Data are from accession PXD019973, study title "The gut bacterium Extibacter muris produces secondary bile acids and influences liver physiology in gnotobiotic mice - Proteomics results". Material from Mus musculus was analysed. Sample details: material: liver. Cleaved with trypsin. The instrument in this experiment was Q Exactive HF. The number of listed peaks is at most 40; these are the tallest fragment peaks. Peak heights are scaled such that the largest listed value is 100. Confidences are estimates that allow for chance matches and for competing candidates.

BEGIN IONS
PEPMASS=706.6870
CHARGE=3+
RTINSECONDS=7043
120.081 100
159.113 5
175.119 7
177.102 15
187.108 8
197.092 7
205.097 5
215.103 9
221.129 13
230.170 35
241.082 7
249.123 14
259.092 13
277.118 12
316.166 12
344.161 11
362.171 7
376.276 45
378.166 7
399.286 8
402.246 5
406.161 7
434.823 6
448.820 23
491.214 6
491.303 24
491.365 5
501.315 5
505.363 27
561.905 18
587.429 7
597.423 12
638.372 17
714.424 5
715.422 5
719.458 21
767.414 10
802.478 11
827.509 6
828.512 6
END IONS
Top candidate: (ac)-ATFEEVSVLGFEEFDK(tmt) (fairly confident)
Theoretical neutral mass: 2117.0408 Da; Mass error: -0.7 ppm; Bonds covered: 7 of 15; Protein: Thioredoxin domain-containing protein 17 (Txndc17, Q9CQM5); Residues: 2-17; Protein's organism: Mus musculus; Order not fixed by the main ion series: A1-T2, E5-E12
Explained peaks: {"immonium F": 120.081, "int(GF-CO)": 177.102, "a2": 187.108, "b2-H2O": 197.092, "int(GF)": 205.097, "b2": 215.103, "int(TF-CO)": 221.129, "intact tag": 230.170, "int(EE-H2O)": 241.082, "int(TF)": 249.123, "int(EE)": 259.092, "int(FE)": 277.118, "b3-H2O": 344.161, "b3": 362.171, "y1": 376.276, "int(TFE)": 378.166, "int(FEE)": 406.161, "b4": 491.214, "y2": 491.303, "y3": 638.372, "y4": 767.414}